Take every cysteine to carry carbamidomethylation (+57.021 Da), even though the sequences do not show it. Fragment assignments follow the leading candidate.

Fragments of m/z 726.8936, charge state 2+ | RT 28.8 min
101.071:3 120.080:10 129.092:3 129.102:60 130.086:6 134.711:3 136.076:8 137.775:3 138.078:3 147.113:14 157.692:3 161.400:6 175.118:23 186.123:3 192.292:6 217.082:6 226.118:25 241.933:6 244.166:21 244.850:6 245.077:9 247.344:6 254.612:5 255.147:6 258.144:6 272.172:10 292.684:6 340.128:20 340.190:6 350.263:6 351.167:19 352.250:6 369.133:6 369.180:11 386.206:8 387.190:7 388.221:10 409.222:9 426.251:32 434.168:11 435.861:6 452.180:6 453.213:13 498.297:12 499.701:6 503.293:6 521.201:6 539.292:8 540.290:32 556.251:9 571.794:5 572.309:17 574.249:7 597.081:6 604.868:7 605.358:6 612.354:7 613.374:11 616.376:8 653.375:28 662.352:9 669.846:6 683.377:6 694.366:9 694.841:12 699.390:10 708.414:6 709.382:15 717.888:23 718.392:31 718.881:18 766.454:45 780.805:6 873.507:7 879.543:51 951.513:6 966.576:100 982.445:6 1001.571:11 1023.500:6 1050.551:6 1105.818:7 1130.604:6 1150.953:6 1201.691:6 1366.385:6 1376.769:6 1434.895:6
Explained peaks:
- y(1), 175.118
- y(2), 272.172
- y(4), 426.251
- y(5), 540.290
- y(6), 653.375
- y(7), 766.454
- y(8), 879.543
- y(9), 966.576
- y(11)²⁺, 604.868
- b(2), 245.077
- b(5), 574.249
- y(2)-NH3, 255.147
- y(4)-NH3, 409.222
- a(2), 217.082
- p-H2O²⁺, 717.888
- p-NH3²⁺, 718.392
Proposed peptide: EDNKSILLNPGPR (0.99)
Modified residues: none; Elemental formula: C62H105N19O21; Theoretical neutral mass: 1451.7732 Da; Neutral mass: 1451.773 Da; Stretches of unproven order: E1-D2, N3-K4, P10-G11

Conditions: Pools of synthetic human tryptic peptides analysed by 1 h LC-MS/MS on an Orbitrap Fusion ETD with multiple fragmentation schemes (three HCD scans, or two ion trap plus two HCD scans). Conditions of this sample: run type: standard. Ion dissociation was performed by HCD. No biological sample was used; the peptides were synthesised.